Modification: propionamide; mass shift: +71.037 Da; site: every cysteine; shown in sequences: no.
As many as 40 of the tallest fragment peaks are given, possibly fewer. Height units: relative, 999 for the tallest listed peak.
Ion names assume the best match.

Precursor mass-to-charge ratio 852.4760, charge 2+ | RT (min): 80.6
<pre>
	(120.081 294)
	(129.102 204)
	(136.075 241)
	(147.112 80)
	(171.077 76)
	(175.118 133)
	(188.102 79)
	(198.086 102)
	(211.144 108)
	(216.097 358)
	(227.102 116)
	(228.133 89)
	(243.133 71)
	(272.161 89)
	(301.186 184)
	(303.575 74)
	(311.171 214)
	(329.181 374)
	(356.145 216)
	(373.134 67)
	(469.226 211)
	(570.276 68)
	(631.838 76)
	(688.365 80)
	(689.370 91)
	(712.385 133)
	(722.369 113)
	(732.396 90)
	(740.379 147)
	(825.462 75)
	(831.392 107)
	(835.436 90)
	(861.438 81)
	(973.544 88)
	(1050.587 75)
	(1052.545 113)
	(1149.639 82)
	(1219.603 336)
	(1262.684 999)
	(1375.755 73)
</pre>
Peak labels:
175.12  y1 +R
689.37  y5
1052.55  y8 +SLY
1262.68  y10 +PL
631.84  y10(2+)
1375.76  y11 +L
216.10  b2 +NT
329.18  b3 +L
198.09  b2-H2O
311.17  b3-H2O
188.10  a2
301.19  a3
211.14  internal-LP
136.08  Y immonium
Proposed sequence: NTLLPLSLYIQSWR
Reliability: probable, 90%
Molecular formula: C80H126N20O21
Monoisotopic mass: 1702.9406 Da
Precursor mass error: -1.9 ppm
Explained intensity: 50%
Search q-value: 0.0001
Source protein: NADH dehydrogenase (ubiquinone) complex I, assembly factor 6 (NDUFAF6, A7YVD7)
Residues whose order the peaks leave open: N1-T2, P5-L6, S7-Y9, I10-W13

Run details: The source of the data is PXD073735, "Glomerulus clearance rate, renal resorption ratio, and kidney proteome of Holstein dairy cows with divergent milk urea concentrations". Derived from Bos taurus. Sample details: strain: German Holstein; material: kidney cortex and medulla; medium: total mixed ration, 15% crude protein. Protease for the digest: trypsin. Acquisition instrument: Q Exactive HF.